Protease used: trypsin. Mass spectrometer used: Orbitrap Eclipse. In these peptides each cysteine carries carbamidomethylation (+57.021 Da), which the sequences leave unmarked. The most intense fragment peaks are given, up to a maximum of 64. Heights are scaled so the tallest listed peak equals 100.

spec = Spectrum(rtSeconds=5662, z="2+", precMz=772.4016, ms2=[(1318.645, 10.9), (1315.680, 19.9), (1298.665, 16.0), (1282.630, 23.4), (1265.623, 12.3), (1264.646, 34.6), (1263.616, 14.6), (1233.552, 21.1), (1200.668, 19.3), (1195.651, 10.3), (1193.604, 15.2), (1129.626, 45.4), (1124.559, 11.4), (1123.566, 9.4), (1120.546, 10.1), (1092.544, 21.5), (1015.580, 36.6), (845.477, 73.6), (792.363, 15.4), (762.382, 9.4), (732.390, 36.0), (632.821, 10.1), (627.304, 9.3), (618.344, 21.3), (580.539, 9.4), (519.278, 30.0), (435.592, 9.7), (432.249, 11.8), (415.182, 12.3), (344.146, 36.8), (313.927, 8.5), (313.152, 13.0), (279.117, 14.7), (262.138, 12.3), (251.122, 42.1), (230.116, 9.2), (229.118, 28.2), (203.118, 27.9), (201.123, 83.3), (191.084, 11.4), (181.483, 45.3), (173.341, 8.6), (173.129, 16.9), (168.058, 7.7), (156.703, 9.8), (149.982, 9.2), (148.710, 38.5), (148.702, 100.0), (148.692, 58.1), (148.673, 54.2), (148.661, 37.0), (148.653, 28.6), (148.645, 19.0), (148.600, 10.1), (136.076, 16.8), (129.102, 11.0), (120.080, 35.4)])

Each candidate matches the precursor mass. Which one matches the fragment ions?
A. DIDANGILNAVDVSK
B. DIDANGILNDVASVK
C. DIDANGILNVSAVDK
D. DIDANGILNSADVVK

Selected: C, DIDANGILNVSAVDK.

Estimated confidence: 99%
Fragment ions: 129.102 [y1-H2O+] | 201.123 [a2+] | 229.118 [b2+] | 262.138 [y2+] | 344.146 [b3+] | 415.182 [b4+] | 432.249 [y4+] | 519.278 [y5+] | 618.344 [y6+] | 732.390 [y7+] | 845.477 [y8+] | 1015.580 [y10+] | 1129.626 [y11+] | 1200.668 [y12+] | 1264.646 [b13-H2O+] | 1265.623 [b13-NH3+] | 1298.665 [y13-NH3+] | 1315.680 [y13+]